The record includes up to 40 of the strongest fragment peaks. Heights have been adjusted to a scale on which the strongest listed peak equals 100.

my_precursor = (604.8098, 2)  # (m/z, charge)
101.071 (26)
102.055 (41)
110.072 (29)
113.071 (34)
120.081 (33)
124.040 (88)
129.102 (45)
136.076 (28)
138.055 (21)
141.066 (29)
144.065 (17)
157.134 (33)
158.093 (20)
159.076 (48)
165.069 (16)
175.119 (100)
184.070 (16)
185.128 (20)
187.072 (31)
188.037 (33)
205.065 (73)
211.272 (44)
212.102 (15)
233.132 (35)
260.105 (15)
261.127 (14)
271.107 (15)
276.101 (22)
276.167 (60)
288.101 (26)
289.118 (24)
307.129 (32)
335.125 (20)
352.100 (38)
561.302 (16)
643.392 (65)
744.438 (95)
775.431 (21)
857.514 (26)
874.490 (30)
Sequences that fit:
* GM(ox)M(ox)LTGGGALLR - 90%
Mods: oxidation on M2 and oxidation on M3
Explained intensity: 34%
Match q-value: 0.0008
Taxon: Cupriavidus necator
Measured neutral mass: 1207.605 Da
Order not shown by the fragments: G1-M2, G6-L11
Peak annotations: 141.066 b(2)-CH4SO | 158.093 y(1)-NH3 | 175.119 y(1) | 205.065 b(2) | 288.101 b(3)-CH4SO | 352.100 b(3) | 643.392 y(7) | 744.438 y(8) | 857.514 y(9)

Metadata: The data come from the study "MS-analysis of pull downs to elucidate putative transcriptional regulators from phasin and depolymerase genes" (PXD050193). Sample: Cupriavidus necator H16. Conditions of this sample: strain: Re2058/pCB113 (derived from H16); material: promoter pull-down eluate from crude protein extract; medium: mineral salts medium with canola oil and urea; treatment: promoter DNA pull-down. The peptides come from proteins digested with trypsin. Tandem mass spectra were obtained on Q Exactive HF. Fragment peaks have been charge-reduced to 1+ wherever their charge could be determined.